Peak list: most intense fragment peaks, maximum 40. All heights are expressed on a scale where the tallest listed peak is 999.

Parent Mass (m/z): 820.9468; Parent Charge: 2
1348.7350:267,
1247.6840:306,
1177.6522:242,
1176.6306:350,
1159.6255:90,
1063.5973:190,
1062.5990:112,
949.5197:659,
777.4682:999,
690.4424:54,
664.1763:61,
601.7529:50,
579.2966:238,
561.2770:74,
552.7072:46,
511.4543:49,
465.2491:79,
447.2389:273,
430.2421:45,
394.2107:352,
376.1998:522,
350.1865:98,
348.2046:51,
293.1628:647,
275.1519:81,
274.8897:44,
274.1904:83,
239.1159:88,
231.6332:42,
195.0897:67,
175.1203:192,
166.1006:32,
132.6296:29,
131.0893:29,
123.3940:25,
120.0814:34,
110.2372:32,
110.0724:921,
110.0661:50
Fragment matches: y7 at 777.4682; imm(H) at 110.0724; y9 at 949.5197; b2 at 293.1628; b3-H2O at 376.1998; b3 at 394.2107; y11 at 1176.6306; y12 at 1247.6840; b4-H2O at 447.2389; y13 at 1348.7350; b5 at 579.2966; y1 at 175.1203; y10 at 1062.5990; y11-NH3 at 1159.6255; internal HT at 239.1159; y2 at 274.1904; b2-H2O at 275.1519; b4 at 465.2491; b5-H2O at 561.2770; y6 at 690.4424; imm(F) at 120.0814
Candidate: [Acetyl]-LHTANLGDSGFLVVR
ID confidence: 0.99
Error: +6.6 ppm
Matched intensity: 84%
Cleavages seen: 9 of 14
From protein: Protein phosphatase PTC7 homolog (PPTC7, Q8NI37)
Observed mass: 1639.879 Da

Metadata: The sample was sourced from Homo sapiens. Digestion protease: trypsin. Fragmentation technique: HCD.